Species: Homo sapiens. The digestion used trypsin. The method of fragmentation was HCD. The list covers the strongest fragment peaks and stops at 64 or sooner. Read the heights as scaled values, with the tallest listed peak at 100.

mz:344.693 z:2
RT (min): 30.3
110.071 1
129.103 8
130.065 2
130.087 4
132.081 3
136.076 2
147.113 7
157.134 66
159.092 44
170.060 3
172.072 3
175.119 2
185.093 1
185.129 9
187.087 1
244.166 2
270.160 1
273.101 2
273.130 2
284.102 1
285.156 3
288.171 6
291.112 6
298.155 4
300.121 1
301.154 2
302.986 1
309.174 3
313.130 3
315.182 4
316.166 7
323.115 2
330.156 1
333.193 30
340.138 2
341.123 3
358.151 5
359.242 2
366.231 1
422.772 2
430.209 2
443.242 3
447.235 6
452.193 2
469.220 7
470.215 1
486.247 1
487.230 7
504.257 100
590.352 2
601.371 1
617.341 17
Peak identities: y1 (147.113), y2 (333.193), y3 (447.235), y4 (504.257), y5 (617.341), y5^2 (309.174), b2 (185.129), y1-18 (129.103), y1-17 (130.087), y2-18 (315.182), y2-17 (316.166), y3-17 (430.209), y4-18 (486.247), y4-17 (487.230), a2 (157.134), int GN (172.072), int LGN (285.156), int GNW (358.151), Imm-W (159.092)
Peptide call: ALGNWK, probability 99%
Mods: none
Elemental formula: C32H49N9O8
Calculated mass: 687.3704 Da
Organism: Homo sapiens
Neutral mass: 687.371 Da
Residues the ladder does not order: none